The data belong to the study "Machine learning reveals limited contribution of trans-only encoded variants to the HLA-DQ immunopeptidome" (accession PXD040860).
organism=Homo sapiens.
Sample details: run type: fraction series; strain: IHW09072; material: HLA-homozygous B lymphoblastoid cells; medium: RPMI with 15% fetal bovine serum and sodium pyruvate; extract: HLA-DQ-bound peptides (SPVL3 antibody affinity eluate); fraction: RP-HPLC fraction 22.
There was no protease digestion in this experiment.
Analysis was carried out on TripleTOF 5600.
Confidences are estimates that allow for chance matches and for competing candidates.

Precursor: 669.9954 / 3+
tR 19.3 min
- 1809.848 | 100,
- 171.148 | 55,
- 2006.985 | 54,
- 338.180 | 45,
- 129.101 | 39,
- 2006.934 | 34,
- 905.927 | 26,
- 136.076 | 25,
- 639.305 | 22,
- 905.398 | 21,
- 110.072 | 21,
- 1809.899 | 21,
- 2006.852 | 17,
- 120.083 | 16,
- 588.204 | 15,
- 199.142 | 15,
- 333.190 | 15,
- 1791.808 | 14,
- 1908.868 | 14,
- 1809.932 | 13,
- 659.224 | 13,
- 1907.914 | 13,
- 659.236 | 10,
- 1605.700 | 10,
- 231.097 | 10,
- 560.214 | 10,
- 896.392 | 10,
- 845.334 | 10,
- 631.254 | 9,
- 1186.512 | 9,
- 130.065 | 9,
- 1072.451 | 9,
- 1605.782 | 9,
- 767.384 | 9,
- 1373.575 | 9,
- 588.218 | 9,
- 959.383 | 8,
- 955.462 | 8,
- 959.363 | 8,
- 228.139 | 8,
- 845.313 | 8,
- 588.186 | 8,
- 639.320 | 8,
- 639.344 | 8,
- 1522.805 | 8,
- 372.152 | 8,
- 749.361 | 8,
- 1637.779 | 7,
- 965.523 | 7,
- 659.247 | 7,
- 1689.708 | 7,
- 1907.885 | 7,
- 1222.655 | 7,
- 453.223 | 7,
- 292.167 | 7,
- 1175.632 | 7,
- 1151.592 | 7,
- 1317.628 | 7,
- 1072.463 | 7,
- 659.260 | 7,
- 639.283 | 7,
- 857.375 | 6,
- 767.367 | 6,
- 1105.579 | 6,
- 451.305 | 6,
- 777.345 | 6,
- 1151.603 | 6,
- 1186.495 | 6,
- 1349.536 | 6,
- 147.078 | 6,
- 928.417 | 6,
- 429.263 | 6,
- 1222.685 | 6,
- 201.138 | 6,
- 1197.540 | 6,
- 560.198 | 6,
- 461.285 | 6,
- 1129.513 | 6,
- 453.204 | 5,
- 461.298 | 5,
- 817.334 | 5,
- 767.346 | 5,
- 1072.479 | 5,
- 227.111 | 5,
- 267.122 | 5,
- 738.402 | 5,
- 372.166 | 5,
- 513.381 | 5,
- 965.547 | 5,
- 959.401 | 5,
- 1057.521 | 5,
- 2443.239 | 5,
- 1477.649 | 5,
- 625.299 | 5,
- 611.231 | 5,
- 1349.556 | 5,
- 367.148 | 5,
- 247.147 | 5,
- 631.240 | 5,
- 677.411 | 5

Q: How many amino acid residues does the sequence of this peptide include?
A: Residue count: 16.

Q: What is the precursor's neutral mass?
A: 2006.964 Da = 3 × (m/z − 1.00728).

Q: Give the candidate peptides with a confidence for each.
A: VVGDDYHAWNINYKKW
P(correct): 0.99
Other candidates: none close

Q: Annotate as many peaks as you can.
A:
110.072 → immonium H
136.076 → immonium Y
171.148 → a2
199.142 → b2
333.190 → y2
372.166 → internal YHA
461.285 → y3
738.402 → y5
857.375 → b8
965.523 → y7
1151.603 → y8
1222.655 → y9
1637.779 → y12
1791.808 → y14-H2O
1809.848 → y14
1908.868 → y15

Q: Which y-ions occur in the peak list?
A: y2, y3, y5, y7, y8, y9, y12, y14 and y15.